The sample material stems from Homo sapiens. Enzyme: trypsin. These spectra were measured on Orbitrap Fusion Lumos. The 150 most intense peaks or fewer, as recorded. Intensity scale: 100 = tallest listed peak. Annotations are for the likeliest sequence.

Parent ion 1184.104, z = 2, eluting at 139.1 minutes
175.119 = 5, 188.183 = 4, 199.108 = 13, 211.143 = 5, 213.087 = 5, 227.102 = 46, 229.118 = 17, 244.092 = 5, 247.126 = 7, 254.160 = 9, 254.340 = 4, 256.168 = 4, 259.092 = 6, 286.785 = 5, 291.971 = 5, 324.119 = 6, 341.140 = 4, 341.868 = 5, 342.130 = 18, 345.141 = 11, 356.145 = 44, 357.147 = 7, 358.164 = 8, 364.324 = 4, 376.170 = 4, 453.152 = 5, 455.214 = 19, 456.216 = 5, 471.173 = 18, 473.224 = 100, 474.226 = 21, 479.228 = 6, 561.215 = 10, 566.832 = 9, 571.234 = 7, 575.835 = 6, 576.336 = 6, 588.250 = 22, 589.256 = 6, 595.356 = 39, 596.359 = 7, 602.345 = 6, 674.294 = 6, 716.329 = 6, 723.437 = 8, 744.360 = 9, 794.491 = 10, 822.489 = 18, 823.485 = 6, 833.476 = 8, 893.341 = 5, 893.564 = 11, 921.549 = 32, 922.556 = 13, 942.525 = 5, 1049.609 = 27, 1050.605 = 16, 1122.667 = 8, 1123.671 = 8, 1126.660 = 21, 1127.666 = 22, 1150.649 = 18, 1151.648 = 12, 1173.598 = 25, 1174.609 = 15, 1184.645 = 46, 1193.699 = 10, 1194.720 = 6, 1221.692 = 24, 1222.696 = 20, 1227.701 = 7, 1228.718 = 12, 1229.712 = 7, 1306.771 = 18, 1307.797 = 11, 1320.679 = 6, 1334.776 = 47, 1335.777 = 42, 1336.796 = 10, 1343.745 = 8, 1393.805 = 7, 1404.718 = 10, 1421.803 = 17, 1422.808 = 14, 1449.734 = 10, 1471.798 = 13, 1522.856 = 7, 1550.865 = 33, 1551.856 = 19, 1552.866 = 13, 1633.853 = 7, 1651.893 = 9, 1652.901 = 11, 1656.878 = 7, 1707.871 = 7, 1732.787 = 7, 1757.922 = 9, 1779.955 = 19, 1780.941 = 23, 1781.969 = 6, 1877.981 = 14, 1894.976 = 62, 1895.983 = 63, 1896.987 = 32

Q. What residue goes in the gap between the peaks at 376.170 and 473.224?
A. The peaks are 97.054 apart, matching proline (P) with residue mass 97.053.

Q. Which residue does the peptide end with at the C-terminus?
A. V (valine).

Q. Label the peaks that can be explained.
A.
internal PE-CO	199.108
internal PL	211.143
internal DP	213.087
internal PE	227.102
y_2-H2O	229.118
internal DQ	244.092
y_2	247.126
b_2	254.160
internal EE	259.092
internal DPE-H2O	324.119
internal DPE	342.130
internal TQD	345.141
internal PEE	356.145
internal PEE iso1	357.147
y_3-H2O	358.164
y_3	376.170
y_4-H2O	455.214
y_4-H2O iso1	456.216
internal DPEE	471.173
y_4	473.224
y_4 iso1	474.226
b_10-H2O++	566.832
b_10++	575.835
b_10++ iso1	576.336
y_5	588.250
y_5 iso1	589.256
b_5	595.356
b_5 iso1	596.359
b_11-H2O++	602.345
a_7	794.491
b_7	822.489
b_7 iso1	823.485
b_8	921.549
b_8 iso1	922.556
b_9	1049.609
b_9 iso1	1050.605
a_10	1122.667
a_10 iso1	1123.671
b_10	1150.649
b_10 iso1	1151.648
a_11	1193.699
b_11	1221.692
b_11 iso1	1222.696
b_12	1334.776
b_12 iso1	1335.777
a_13	1393.805
b_13	1421.803
b_13 iso1	1422.808
a_14	1522.856
b_14	1550.865
b_14 iso1	1551.856
b_14 iso2	1552.866
b_15	1651.893
b_15 iso1	1652.901
b_16	1779.955
b_17-NH3	1877.981
b_17	1894.976
b_17 iso1	1895.983
b_17 iso2	1896.987

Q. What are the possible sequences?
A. RPLIDQVVQTALSETQDPEEV (confident)

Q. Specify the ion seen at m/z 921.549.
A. m/z 921.549 is identified as b_8, representing the first 8 residues (RPLIDQVV), charge 1+.